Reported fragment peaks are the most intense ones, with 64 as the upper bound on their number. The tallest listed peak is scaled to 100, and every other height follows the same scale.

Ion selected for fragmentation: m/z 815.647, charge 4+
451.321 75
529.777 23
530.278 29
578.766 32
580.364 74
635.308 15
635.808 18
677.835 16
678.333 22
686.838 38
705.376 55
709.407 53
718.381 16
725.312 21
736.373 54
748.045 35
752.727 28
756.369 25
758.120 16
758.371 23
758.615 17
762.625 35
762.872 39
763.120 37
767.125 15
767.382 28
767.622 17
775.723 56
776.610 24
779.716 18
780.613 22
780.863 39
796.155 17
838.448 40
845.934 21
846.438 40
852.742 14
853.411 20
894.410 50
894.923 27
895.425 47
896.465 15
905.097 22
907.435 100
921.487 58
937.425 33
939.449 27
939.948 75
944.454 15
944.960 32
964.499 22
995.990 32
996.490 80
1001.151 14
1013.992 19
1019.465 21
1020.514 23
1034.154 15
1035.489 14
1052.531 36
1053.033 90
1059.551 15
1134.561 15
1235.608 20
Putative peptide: [+304.2071]-GEVDSDINTHVYNEIIHT[+79.9663]EEEK[+304.2071]
P(correct): 99%
PTMs: a TMTpro tag on the N-terminus, phosphorylation on T18 and a TMTpro tag on K22; Elemental formula: C125[13C]14H218N31[15N]4O52P; Calculated mass: 3258.5579 Da; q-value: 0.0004; Protein match: Uncharacterized protein (PF3D7_1450500, Q8IKX1); Position in protein: 722-743; Protein's organism: Plasmodium falciparum; Observed mass: 3258.559 Da; Residues whose order the peaks leave open: G1-D4, S5-D6, Y12-N13
Peak labels: 907.44 b6 | 1053.03 b16++ M+1 | 451.32 y1 | 580.36 y2 | 921.49 y5-H3PO4 | 705.38 b4 | 736.37 b11++ | 709.41 y3 | 895.43 y11++ M+1 | 846.44 y11-H3PO4++ M+1 | 838.45 y4 | 686.84 b10++ | 1052.53 b16++ | 578.77 y6++ | 995.99 b15++ | 944.96 y12++ M+1 | 530.28 y6-H3PO4++ M+1 | 894.92 y11++ | 939.45 b14++ | 756.37 y9++ | 529.78 y6-H3PO4++ | 1020.51 b7 | 678.33 b10-H2O++ M+1 | 845.93 y11-H3PO4++ | 1019.47 y5 | 1235.61 b9 | 635.81 y7++ M+1 | 677.84 b10-H2O++ | 1134.56 b8 | 635.31 y7++ | 944.45 y12++

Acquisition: This one is from Plasmodium falciparum 3D7. Recorded for this sample: strain: 3D7; material: schizonts; treatment: compound 2 for 2 h then washout for 15 min; extract: phosphopeptides (SMOAC TiO2 and Fe-NTA), high pH reversed-phase fraction; tmt mix: PKG-GFP control, pkg T695A and pkg T695E lines (rapamycin treated), 3 biological x 2 technical replicates; fraction: 4. Digested with trypsin. The fragmentation method was CID, and the measurements were made on Orbitrap Eclipse.